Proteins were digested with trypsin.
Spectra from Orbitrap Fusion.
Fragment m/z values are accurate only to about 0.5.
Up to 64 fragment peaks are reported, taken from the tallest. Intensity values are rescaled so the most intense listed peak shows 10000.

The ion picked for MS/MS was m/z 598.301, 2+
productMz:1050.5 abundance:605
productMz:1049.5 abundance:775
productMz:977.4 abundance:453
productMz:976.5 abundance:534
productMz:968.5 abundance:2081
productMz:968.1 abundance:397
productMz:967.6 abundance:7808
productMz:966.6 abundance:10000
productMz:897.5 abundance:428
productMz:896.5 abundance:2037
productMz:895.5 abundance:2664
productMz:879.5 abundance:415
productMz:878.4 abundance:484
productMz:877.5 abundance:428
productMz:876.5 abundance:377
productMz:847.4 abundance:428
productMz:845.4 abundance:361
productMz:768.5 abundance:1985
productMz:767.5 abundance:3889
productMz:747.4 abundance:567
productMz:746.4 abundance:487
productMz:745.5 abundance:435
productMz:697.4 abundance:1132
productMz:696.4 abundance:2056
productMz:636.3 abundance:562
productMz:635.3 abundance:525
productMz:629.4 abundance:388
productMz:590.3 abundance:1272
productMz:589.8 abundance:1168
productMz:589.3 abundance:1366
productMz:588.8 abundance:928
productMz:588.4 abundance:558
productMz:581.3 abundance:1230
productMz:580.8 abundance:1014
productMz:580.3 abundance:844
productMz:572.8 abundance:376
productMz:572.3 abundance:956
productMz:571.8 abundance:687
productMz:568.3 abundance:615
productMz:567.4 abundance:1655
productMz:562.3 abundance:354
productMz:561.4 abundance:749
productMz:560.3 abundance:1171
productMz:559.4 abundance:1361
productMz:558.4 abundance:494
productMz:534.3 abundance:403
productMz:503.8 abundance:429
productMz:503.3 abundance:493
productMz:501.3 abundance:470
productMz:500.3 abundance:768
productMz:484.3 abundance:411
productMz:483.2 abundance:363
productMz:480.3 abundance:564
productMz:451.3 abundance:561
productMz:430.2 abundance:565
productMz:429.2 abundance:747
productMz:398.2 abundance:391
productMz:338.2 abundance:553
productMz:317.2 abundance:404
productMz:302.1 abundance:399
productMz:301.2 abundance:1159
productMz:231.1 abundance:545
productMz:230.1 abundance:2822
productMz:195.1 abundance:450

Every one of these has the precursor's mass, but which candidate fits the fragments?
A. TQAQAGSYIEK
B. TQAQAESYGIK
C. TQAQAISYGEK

B, TQAQAESYGIK. The number of matched b and y ions is 9 for A, 14 for B and 9 for C.

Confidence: secure
Peaks accounted for:
230.1  b2
301.2  b3
317.2  y3
429.2  b4
480.3  y4
483.2  b5-NH3
500.3  b5
567.4  y5
568.3  y5 isotope
589.3  p-H2O(2+)
629.4  b6
696.4  y6
697.4  y6 isotope
767.5  y7
768.5  y7 isotope
877.5  y8-H2O
878.4  y8-NH3
879.5  b8
895.5  y8
966.6  y9
967.6  y9 isotope
1049.5  b10
1050.5  b10 isotope